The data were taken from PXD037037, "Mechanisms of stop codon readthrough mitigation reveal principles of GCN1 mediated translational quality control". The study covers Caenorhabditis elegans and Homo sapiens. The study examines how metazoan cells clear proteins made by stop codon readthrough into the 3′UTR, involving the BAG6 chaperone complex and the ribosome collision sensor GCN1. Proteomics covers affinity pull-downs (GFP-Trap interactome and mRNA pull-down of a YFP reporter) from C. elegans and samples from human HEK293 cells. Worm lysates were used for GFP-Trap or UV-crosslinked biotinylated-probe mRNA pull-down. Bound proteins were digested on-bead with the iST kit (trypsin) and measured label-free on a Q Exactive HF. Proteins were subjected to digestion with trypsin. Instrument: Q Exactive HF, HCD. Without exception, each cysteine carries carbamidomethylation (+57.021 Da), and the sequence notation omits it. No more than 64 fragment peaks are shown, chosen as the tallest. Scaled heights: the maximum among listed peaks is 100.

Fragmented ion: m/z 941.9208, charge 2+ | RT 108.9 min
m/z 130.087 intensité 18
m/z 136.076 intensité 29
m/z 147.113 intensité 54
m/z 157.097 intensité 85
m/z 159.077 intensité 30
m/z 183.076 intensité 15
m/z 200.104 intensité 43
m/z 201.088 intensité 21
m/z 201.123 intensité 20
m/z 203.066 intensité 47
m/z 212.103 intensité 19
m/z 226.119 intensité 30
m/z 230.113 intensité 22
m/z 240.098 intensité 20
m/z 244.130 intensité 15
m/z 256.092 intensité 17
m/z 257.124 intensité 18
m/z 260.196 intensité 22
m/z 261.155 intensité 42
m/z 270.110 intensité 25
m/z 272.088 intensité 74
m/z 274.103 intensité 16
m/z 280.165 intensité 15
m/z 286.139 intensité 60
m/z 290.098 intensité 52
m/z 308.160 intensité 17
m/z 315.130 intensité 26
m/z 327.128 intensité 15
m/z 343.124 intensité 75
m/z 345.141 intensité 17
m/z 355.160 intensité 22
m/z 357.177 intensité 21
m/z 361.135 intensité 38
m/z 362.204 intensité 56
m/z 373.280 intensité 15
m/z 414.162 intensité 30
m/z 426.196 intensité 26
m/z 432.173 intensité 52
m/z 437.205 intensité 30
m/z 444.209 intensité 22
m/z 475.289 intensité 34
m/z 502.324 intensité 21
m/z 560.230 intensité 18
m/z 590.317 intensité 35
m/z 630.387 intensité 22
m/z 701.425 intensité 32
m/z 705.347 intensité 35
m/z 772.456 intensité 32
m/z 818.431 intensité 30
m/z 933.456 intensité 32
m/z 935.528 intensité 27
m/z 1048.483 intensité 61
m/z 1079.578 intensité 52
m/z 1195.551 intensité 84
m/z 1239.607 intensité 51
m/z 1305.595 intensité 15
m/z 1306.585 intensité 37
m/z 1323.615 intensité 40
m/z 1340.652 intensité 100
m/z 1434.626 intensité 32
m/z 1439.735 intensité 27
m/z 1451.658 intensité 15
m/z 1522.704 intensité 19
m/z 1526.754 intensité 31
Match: SDSAAQQFDDLDDLTNK
Confidence: confident
Modified residues: none; Formula: C77H119N21O34; Calculated monoisotopic mass: 1881.8228 Da; Precursor error: +2.2 ppm; Cleavages seen: 15 of 16; From protein: Probable N-acetylgalactosaminyltransferase 7 (gly-7, O61397); Observed mass: 1881.827 Da
Interpreted peaks: [(147.113, "y1"), (261.155, "y2"), (362.204, "y3"), (475.289, "y4"), (590.317, "y5"), (705.347, "y6"), (818.431, "y7"), (933.456, "y8"), (1048.483, "y9"), (1195.551, "y10"), (1323.615, "y11"), (1451.658, "y12"), (1522.704, "y13"), (203.066, "b2"), (290.098, "b3"), (361.135, "b4"), (432.173, "b5"), (560.230, "b6"), (130.087, "y1-NH3"), (244.130, "y2-NH3"), (1305.595, "y11-H2O"), (1306.585, "y11-NH3"), (1434.626, "y12-NH3"), (272.088, "b3-H2O"), (343.124, "b4-H2O"), (414.162, "b5-H2O"), (159.077, "SA internal"), (200.104, "AQ internal"), (212.103, "SAA-H2O internal"), (230.113, "SAA internal"), (256.092, "DSA-H2O internal"), (257.124, "QQ internal"), (274.103, "DSA internal"), (345.141, "DSAA internal")]
Probably co-isolated: GVEASVTCGSYAAQEIIK (2+, m/z 941.96): b2 157.097, y2 260.196, b3 286.139, b4 357.177, y3 373.280, b5 444.209, y4 502.324, y5 630.387, y6 701.425, y7 772.456, y8 935.528, y10 1079.578, y11 1239.607, y12 1340.652, y14 1526.754